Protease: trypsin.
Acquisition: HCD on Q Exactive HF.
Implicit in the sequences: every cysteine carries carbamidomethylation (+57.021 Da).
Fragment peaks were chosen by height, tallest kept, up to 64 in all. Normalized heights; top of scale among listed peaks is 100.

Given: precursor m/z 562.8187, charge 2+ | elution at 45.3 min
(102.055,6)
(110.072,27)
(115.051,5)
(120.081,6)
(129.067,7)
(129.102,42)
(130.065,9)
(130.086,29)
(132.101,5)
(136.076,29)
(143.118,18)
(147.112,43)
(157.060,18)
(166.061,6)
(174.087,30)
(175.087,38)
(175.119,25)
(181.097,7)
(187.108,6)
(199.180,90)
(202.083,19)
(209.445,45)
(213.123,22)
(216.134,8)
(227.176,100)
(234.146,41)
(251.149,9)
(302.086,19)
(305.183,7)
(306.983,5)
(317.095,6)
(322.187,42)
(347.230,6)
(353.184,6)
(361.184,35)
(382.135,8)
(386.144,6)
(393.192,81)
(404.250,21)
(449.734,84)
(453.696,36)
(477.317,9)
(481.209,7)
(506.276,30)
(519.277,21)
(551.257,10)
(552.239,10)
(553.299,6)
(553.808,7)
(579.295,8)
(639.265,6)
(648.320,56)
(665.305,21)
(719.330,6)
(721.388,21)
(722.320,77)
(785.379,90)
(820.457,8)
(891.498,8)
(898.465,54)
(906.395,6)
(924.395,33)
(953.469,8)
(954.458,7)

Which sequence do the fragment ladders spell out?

The precursor sits at m/z 562.8187 with charge 2+, so the neutral mass is 1123.623 Da.

y series, C-terminal residue first, counted from water plus a proton (19.018):
y1 147.112: +128.094 = K
y2 234.146: +87.034 = S
y3 305.183: +71.037 = A
y4 404.250: +99.067 = V
y5 519.277: +115.027 = D
y6 648.320: +129.043 = E
y7 785.379: +137.059 = H
y8 898.465: +113.086 = L/I
From the final y ion to the whole peptide (MH+): 226.17 = perhaps L/I + L/I

b ladder, starting at 1.007 for a proton, read from the N-terminus:
b2 227.176: +226.169 = perhaps L/I + L/I
b4 477.317: +250.141 = maybe H + L/I; order not shown
b6 721.388: +244.071 = maybe D + E, or M(+15.99) + P; order not shown
b7 820.457: +99.069 = V
b8 891.498: +71.041 = A
Spacing between the final b ion and MH+ minus water: 215.12 = maybe K + S; order not shown

From these steps alone: [226.169 Da]LHEDVASK. L is written for L/I.

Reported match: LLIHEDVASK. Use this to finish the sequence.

226.169 Da is LL, whose residues add up to 226.168.
Total: 1123.624 Da calculated, 1123.623 Da from the precursor.

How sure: secure
Ions assigned: imm. E 102.055 | imm. H 110.072 | y1-H2O 129.102 | y1-NH3 130.086 | y1 147.112 | a2 199.180 | y2-H2O 216.134 | b2 227.176 | y2 234.146 | internal IH 251.149 | y3 305.183 | internal HED 382.135 | y7²⁺ 393.192 | y4 404.250 | y8²⁺ 449.734 | b4 477.317 | y9²⁺ 506.276 | y5 519.277 | precursor-H2O²⁺ 553.808 | y6 648.320 | b6 721.388 | y7 785.379 | b7 820.457 | b8 891.498 | y8 898.465